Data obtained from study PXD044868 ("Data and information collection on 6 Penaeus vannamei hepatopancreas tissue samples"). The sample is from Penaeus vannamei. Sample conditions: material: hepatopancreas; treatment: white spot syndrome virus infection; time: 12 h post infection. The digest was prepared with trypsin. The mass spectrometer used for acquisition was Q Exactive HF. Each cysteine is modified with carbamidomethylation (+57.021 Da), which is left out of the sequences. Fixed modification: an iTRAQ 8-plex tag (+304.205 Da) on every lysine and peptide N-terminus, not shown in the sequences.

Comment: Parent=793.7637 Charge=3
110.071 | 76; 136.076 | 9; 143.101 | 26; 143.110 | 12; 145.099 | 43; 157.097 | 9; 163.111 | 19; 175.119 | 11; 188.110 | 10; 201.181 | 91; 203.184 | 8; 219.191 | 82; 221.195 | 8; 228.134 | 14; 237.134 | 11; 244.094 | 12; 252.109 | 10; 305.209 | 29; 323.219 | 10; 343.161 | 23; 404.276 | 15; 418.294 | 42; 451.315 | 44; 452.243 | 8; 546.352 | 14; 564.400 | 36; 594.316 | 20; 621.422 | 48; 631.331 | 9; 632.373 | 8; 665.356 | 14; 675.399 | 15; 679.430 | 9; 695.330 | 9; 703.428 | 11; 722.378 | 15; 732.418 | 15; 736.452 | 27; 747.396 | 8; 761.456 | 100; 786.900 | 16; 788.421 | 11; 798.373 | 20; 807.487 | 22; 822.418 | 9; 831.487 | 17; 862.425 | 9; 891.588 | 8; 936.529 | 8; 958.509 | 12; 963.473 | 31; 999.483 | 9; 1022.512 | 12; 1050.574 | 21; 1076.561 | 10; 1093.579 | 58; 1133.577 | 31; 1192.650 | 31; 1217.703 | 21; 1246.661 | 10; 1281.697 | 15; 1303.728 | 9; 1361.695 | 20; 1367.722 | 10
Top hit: IQEGVFDVHNEAN[Deamidated]GIK
Estimated confidence: very strong, 99%
PTMs: deamidation on N13
Formula: C91[13C]14H167N27[15N]2O33
Calculated mass: 2378.2691 Da
Precursor mass error: +0.1 ppm
Matched intensity: 41%
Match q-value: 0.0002
Protein: Ras-related protein Rab-2A (C7M84_021806, A0A3R7LR38)
Position in protein: 125-140
Order not fixed by the main ion series: F6-D7
Identified fragments: [(451.32, "y1"), (564.40, "y2"), (621.42, "y3"), (736.45, "y4"), (807.49, "y5"), (936.53, "y6"), (1050.57, "y7"), (594.32, "y8 2+"), (418.29, "b1"), (546.35, "b2"), (675.40, "b3"), (732.42, "b4"), (831.49, "b5"), (1093.58, "b7"), (1192.65, "b8"), (665.36, "b9 2+"), (722.38, "b10 2+"), (786.90, "b11 2+"), (822.42, "b12 2+"), (1076.56, "b7-NH3"), (244.09, "internal-AN[Deamidated]G"), (110.07, "imm H")]